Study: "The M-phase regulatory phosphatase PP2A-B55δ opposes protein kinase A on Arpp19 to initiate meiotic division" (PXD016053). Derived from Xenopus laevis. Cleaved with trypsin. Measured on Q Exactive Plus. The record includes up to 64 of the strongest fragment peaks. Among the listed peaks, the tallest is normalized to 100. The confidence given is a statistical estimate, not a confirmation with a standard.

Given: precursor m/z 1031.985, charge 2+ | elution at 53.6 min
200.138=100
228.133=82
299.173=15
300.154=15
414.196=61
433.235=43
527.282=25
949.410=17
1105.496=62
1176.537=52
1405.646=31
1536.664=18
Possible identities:
- NIADLMTQAGVEEEETANK [99%]
Formula: C84H139N23O35S | Theoretical neutral mass: 2061.9525 Da | Bond coverage: 9 of 18 | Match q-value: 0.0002 | Stretches of unproven order: N1-I2, T7-Q8, G10-V11, T16-K19
Interpreted peaks: 200.138: a2, 228.133: b2, 299.173: b3, 300.154: internal-IAD, 414.196: b4, 433.235: y4, 527.282: b5, 949.410: y8, 1105.496: y10, 1176.537: y11, 1405.646: y13, 1536.664: y14